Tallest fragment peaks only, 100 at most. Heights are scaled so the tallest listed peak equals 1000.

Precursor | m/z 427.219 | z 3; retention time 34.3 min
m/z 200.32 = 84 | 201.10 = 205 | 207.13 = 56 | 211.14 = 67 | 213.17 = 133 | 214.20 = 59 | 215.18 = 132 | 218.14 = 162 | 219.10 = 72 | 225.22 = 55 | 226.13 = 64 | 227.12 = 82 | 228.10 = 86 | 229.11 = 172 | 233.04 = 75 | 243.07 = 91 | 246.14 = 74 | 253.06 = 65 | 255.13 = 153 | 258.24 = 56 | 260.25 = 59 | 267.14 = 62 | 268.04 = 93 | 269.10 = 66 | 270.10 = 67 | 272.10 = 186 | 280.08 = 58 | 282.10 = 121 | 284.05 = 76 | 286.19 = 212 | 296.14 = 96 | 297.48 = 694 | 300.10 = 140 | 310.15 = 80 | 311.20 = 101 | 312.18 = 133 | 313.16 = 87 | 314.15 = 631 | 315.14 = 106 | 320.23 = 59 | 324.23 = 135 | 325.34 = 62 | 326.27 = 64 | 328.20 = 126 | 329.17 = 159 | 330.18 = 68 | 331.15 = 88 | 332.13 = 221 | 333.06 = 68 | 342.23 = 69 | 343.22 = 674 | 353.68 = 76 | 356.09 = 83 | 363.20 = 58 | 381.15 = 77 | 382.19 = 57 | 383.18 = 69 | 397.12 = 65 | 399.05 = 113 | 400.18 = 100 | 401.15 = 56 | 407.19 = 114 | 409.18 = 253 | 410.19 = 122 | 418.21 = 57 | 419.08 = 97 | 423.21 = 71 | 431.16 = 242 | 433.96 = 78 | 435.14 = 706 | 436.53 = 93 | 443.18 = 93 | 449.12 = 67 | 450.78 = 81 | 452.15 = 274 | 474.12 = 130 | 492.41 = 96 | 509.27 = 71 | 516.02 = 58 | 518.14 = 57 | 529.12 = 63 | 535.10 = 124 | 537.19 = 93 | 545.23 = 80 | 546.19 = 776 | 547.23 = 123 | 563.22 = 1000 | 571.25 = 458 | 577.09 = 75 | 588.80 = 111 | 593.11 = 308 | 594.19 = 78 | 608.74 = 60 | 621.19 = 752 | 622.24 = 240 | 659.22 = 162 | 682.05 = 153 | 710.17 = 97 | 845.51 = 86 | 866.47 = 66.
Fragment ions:
m/z 332.13: y3 +NAK
m/z 431.16: y4 +V
m/z 546.19: y5 +D
m/z 659.22: y6 +I
m/z 423.21: y7++ +W
m/z 272.10: b2 +DR
m/z 435.14: b3 +Y
m/z 621.19: b4 +W
m/z 311.20: b4++
m/z 314.15: y3-H2O
m/z 218.14: y2 or b3++
m/z 547.23: y5 M+1
m/z 622.24: b4 M+1
Match: DRYWIDVNAK, 99%
Modified residues: none
Formula: C58H86N16O17
Calculated monoisotopic mass: 1278.6357 Da
Share of listed intensity explained: 29%
Protein: Polyketide synthase PksL (pksL, Q05470)
Residues: 2531-2540
Organism: Bacillus subtilis
Precursor neutral mass: 1278.635 Da

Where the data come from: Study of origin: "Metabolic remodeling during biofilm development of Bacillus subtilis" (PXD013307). Taxon: Bacillus subtilis subsp. subtilis NCIB 3610 = ATCC 6051 = DSM 10. Conditions of this sample: strain: NCIB 3610; material: pellicle biofilm cells; time: 28 h. The digestion used trypsin. The spectra were recorded with HCD fragmentation. Fragment m/z values are accurate only to about 0.5.